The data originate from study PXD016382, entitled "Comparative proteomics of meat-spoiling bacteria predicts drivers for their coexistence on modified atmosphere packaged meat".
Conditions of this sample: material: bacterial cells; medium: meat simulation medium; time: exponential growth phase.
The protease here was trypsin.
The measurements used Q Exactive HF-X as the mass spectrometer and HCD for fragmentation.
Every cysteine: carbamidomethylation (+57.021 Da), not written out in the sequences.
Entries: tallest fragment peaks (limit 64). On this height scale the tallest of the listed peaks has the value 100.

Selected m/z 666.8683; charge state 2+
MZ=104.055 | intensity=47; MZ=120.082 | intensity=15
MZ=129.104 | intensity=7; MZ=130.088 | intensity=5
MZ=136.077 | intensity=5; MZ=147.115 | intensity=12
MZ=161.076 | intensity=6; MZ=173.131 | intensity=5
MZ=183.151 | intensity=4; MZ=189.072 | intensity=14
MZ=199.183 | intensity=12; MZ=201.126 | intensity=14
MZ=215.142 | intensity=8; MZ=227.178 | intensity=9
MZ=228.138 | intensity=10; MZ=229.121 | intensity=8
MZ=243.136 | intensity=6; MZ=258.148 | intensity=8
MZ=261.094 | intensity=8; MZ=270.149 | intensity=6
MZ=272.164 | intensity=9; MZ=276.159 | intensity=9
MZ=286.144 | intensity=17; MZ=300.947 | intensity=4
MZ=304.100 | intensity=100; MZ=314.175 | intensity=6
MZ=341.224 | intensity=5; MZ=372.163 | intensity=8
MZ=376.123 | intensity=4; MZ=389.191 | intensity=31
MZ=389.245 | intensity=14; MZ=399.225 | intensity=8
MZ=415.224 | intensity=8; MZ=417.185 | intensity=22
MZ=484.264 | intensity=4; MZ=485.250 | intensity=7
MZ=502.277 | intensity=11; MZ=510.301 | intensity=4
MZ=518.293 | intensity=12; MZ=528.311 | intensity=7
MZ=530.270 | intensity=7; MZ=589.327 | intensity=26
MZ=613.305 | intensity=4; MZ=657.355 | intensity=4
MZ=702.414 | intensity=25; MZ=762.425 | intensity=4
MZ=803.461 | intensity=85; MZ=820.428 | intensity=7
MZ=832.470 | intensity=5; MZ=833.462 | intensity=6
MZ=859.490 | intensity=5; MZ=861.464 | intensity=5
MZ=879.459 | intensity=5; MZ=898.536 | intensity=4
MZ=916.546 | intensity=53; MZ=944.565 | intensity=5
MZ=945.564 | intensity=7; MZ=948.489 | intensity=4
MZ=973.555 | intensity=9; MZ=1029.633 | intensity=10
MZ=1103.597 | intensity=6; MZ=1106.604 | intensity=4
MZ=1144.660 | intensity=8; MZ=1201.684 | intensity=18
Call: MGDLLTLAELEK (high, 99%)
PTMs: none; Chemical formula: C58H101N13O20S; Precursor error: +16.0 ppm; Bonds covered: 11 of 11; Source protein: Transcription termination factor Rho (rho, A0AAW9JQD7); Residues: 1-12
Fragment matches:
y1: 147.115
y2: 276.159
y3: 389.245
y4: 518.293
y5: 589.327
y6: 702.414
y7: 803.461
y8: 916.546
y9: 1029.633
y10: 1144.660
y11: 1201.684
b2: 189.072
b3: 304.100
b4: 417.185
b5: 530.270
y1-H2O: 129.104
y1-NH3: 130.088
y2-H2O: 258.148
y8-H2O: 898.536
b6-H2O: 613.305
a2: 161.076
a4: 389.191
a5: 502.277
internal LL-CO: 199.183
internal DL-CO: 201.126
internal LT: 215.142
internal LL: 227.178
internal DL: 229.121
internal EL: 243.136
internal GDL: 286.144
internal LAE: 314.175
internal TLAE: 415.224
imm. M: 104.055